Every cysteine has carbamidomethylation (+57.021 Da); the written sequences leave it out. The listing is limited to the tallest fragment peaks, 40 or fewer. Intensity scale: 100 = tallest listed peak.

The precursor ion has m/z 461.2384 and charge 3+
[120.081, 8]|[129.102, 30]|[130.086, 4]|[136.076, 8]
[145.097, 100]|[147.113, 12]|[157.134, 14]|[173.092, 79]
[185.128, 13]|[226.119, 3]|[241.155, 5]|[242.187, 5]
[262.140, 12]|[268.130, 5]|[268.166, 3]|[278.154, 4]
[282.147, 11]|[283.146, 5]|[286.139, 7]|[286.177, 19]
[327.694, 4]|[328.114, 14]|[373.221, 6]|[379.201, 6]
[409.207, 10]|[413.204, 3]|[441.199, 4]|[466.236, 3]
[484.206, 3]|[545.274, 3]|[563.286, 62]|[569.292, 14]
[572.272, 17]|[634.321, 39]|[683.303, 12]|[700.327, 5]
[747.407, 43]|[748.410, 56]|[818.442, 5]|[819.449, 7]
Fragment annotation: 147.11 [y1], 262.14 [y2], 409.21 [y3], 572.27 [y4], 700.33 [y5], 242.19 [b2], 569.29 [b5], 129.10 [y1-18], 130.09 [y1-17], 683.30 [y5-17], 120.08 [imm F], 136.08 [imm Y]
Peptide candidates:
- LKPDDIQYFDK, 0.99
Elemental formula: C64H96N14O20 | Calculated monoisotopic mass: 1380.6925 Da | Precursor error: +0.6 ppm | Share of listed intensity explained: 20% | Protein match: Splicing factor 3B subunit 1 (SF3B1, O75533) | Position in protein: 467-477 | Organism: Homo sapiens | Precursor neutral mass: 1380.693 Da | Termini: one end was not made by the enzyme

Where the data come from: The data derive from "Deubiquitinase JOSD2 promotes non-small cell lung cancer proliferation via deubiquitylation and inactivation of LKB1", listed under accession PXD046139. Organism(s): Homo sapiens. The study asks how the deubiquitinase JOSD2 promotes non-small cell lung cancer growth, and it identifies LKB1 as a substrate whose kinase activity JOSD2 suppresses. Conditions of this sample: material: cell lysate affinity pull-down. Protease: trypsin. Measured on Q Exactive Plus (HCD).